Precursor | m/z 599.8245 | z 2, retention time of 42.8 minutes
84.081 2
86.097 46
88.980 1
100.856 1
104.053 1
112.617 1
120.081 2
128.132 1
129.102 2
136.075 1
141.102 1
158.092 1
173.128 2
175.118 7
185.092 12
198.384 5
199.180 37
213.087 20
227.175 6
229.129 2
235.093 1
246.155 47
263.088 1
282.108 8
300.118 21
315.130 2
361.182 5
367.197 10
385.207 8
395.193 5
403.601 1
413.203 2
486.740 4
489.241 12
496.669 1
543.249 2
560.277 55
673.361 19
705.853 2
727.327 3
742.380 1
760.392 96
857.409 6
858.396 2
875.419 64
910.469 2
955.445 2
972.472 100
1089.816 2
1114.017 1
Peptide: LIPDSIAQDAR
Confidence in the match: near certain, 99%
PTMs: none | Precursor mass error: -0.8 ppm | Cleavages seen: 9 of 10 | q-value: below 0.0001 | Observed mass: 1197.634 Da | Residues the ladder does not order: none
Peak identities:
86.097  imm L/I
158.092  y1-NH3
175.118  y1
185.092  int(PD-CO)
199.180  a2
213.087  int(PD)
227.175  b2
229.129  y2-NH3
246.155  y2
282.108  int(PDS-H2O)
300.118  int(PDS)
315.130  int(AQD)
361.182  y3
413.203  int(IPDS)
486.740  y9++
489.241  y4
543.249  y5-NH3
560.277  y5
673.361  y6
742.380  y7-H2O
760.392  y7
857.409  y8-H2O
858.396  y8-NH3
875.419  y8
955.445  y9-NH3
972.472  y9

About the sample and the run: Sample species: Schistosoma mansoni. The sample: material: esophageal fragment of adult worm; time: adult, 45 days after mouse infection. The protein sample was treated with trypsin for digestion. Measured on Q Exactive HF.